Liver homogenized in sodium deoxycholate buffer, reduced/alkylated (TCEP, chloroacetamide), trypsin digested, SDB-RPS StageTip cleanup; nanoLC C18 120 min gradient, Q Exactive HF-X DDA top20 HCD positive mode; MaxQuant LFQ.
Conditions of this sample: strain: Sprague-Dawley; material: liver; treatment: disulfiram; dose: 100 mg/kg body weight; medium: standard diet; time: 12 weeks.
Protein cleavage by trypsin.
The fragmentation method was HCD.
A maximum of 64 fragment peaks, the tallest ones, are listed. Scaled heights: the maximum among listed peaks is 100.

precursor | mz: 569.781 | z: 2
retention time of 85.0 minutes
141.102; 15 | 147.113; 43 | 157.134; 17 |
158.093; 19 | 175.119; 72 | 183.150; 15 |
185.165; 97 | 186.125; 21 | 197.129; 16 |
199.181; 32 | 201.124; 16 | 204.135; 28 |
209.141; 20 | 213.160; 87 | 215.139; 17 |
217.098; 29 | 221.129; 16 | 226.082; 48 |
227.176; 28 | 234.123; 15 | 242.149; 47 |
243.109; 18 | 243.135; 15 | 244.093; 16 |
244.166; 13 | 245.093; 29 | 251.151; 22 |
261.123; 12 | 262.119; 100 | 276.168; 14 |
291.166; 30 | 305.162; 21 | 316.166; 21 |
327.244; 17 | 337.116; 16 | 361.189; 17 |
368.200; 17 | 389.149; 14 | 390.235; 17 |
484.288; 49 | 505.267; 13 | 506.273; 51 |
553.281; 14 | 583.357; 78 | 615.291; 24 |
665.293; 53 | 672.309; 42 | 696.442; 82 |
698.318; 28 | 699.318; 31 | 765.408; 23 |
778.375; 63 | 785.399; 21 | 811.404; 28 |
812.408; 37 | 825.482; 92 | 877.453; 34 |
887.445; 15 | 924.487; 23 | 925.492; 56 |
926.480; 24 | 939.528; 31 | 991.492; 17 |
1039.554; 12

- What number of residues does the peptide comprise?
  It has 10 residues.

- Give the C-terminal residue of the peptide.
  K, that is, lysine.

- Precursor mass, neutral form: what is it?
  Mass (neutral) 1137.547 Da, computed as (m/z − 1.00728) × 2.

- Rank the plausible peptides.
  FNVLC(cam)DVSGK
Chance of being right: 99%

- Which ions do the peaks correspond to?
  y1 at 147.11, y2-H2O at 186.13, y2 at 204.14, a2 at 234.12, b2-NH3 at 245.09, b2 at 262.12, y3 at 291.17, b3 at 361.19, int LC(cam)D at 389.15, y4 at 390.24, y5 at 505.27, y6 at 665.29, y7 at 778.38, y8 at 877.45, y9 at 991.49

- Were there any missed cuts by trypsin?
  No missed sites.

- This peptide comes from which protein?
  Dedicator of cytokinesis 8 (Dock8, A0A8I6A829), residues 186 to 195.